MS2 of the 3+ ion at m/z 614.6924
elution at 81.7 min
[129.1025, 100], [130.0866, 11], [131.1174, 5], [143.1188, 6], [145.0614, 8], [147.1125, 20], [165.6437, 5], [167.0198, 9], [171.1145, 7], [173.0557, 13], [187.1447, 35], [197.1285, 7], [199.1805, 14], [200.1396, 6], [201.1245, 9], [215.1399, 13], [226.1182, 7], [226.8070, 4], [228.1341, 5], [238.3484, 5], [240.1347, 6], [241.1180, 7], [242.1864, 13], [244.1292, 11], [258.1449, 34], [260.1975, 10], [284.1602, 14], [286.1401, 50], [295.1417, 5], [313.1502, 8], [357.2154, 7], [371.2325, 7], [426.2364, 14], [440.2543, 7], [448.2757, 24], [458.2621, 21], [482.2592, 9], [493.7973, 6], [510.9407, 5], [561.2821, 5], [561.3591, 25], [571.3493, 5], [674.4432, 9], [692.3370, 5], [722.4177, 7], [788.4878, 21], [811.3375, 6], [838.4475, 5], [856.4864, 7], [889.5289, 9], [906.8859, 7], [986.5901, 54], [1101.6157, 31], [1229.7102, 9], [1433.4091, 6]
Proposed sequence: N(deam)GLITLKDPTNILSTIK (0.95)
Formula: C82H144N20O27; Mass error: +2.4 ppm; Matched intensity: 83%; Cleavages seen: 13 of 16; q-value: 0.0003; Observed mass: 1841.055 Da; Residues the ladder does not order: N1-G2, T5-L6, S14-T15
Labelled peaks: 129.1025 [y1-H2O]; 986.5901 [y9]; 286.1401 [b3]; 187.1447 [int(IT-CO)]; 258.1449 [a3]; 1101.6157 [y10]; 561.3591 [y5]; 448.2757 [y4]; 458.2621 [int(TLKD)]; 788.4878 [y7]; 147.1125 [y1]; 426.2364 [int(PTNI)]; 215.1399 [int(IT)]; 173.0557 [b2]; 242.1864 [y2-H2O]; 130.0866 [y1-NH3]; 244.1292 [int(KD)]; 260.1975 [y2]; 674.4432 [y6]; 1229.7102 [y11]; 889.5289 [y8]; 482.2592 [b5-H2O]; 201.1245 [int(LS)]; 145.0614 [a2]; 313.1502 [int(PTN)]; 371.2325 [b7(2+)]; 171.1145 [int(GL)]; 197.1285 [int(IT-H2O)]; 722.4177 [y13(2+)]; 856.4864 [b8]; 357.2154 [int(LKD)]; 143.1188 [int(GL-CO)]; 493.7973 [y9(2+)]; 200.1396 [int(NI-CO)]; 295.1417 [int(PTN-H2O)]; 228.1341 [int(NI)]

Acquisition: The proteins underwent trypsin digestion. The spectra come from Q Exactive, and fragmentation was by HCD.